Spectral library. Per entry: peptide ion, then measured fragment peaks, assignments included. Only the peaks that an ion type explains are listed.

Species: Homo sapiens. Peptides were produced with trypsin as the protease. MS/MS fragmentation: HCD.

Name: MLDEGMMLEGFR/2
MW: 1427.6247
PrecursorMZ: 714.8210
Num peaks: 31
120.081 22 imm F
175.119 19 y1
177.103 3 int GF-CO
201.123 6 int LD-CO
205.097 5 int GF
215.139 13 int LE-CO
217.082 3 int DE-CO
217.137 100 a2
229.119 6 int LD
243.134 3 int LE
245.076 9 int DE
245.132 17 b2
302.098 10 int DEG
305.161 4 y2-NH3
318.112 3 int EGM
322.187 4 y2
358.161 4 int LDE
360.158 15 b3
379.209 31 y3
433.138 6 int DEGM
491.225 4 y4-NH3
508.252 14 y4
621.335 20 y5
752.375 37 y6
883.418 16 y7
940.438 60 y8
1051.473 8 y9-H2O
1069.481 37 y9
1166.493 4 y10-H2O
1184.509 93 y10
1297.595 13 y11
Est. probability: 99%

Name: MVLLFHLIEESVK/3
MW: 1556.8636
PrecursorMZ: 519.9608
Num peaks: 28
110.072 16 imm H
120.082 8 imm F
129.102 18 y1-H2O
130.087 11 y1-NH3
147.113 21 y1
185.165 8 int VL-CO
199.181 16 int LL-CO
203.121 100 a2
213.160 11 int VL
227.175 15 int LL
231.116 22 b2
251.150 4 int HL
285.135 13 int FH
333.212 12 y3
398.219 19 int LFH
462.257 8 y4
477.766 32 y8++
511.303 13 int LLFH
551.303 21 y9++
591.300 10 y5
607.843 16 y10++
664.385 31 y11++
704.384 35 y6
713.920 13 y12++
817.466 50 y7
954.525 25 y8
1101.592 26 y9
1214.685 4 y10
Est. probability: 99%

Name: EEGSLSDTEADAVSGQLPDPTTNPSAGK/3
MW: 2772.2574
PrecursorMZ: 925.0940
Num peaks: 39
101.071 3 imm Q
129.102 7 y1-H2O
130.086 3 y1-NH3
145.061 16 int GS
147.112 9 y1
185.092 3 int PS
186.088 7 int GQ
187.107 3 y2-NH3
199.108 2 int PT
204.134 3 y2
213.088 18 int PD
241.082 6 b2-H2O
273.119 29 int SGQ
275.171 3 y3
316.113 2 b3
326.169 3 int LPD
385.134 4 b4-H2O
386.201 8 int SGQL
436.727 29 y9++
459.257 26 y5
494.237 3 y10++
498.216 7 b5-H2O
542.766 37 y11++
573.297 8 y6
585.247 6 b6-H2O
599.306 13 y12++
626.278 6 int PDPTTN
674.339 3 y7
775.381 3 y8
801.329 3 b8-H2O
872.447 55 y9
948.379 4 b9
987.464 7 y10
1084.527 100 y11
1134.436 6 b11
1187.460 3 b12-H2O
1197.597 6 y12
1205.471 13 b12
1304.536 7 b13
Est. probability: 99%

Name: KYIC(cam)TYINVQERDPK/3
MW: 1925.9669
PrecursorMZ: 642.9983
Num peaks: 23
136.076 6 imm Y
147.113 15 y1
226.155 17 y2-H2O
244.166 100 y2
292.166 4 b2
387.240 5 b3-H2O
405.251 8 b3
529.241 5 int QERD
666.331 4 b5
753.355 5 y12-NH3++
761.873 5 y12++
772.400 7 y6
818.415 3 y13++
818.913 4 y13++ M+1
829.398 6 b6
833.900 7 b13-NH3++
842.411 49 b13++
871.466 4 y7
899.947 4 y14++
942.483 5 b7
968.476 4 y8-NH3
985.504 9 y8
1362.689 3 y11
Est. probability: 99%

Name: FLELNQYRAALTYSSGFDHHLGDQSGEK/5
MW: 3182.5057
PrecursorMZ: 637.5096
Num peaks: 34
233.165 80 a2
243.133 13 int LE
261.160 36 b2
390.202 19 b3
420.208 11 y4
485.735 11 y9++
505.227 10 y14+++
531.240 8 y5-NH3
534.233 8 y15+++
534.573 9 y15+++ M+1
548.268 18 y5
554.261 31 y10++
568.302 12 b9++
603.818 19 b10++
685.311 12 y12++
701.877 12 b12-H2O++
702.385 12 b12-H2O++ M+1
710.877 9 b12++
713.821 52 y13++
720.316 43 y7
748.326 11 y14-H2O++
748.831 11 y14-NH3++
757.338 72 y14++
791.847 21 y15-H2O++
800.853 100 y15++
833.400 39 y8
882.386 34 y16++
894.417 15 y24+++
932.116 9 y25+++
932.910 12 y17++
933.406 17 y17++ M+1
970.457 34 y9
1107.521 15 y10
1206.629 17 b10
Est. probability: 99%

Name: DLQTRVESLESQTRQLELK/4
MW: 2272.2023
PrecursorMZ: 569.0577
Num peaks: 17
101.071 8 imm Q
129.102 18 y1-H2O
130.086 10 y1-NH3
147.113 24 y1
201.123 100 a2
229.118 19 b2
260.197 26 y2
389.243 2 y3
551.817 10 y9++
605.997 3 y15+++
614.323 8 b5
616.338 13 y10++
639.683 42 y16+++
672.870 5 y11++
682.370 83 y17+++
716.392 21 y12++
780.906 3 y13++
Est. probability: 99%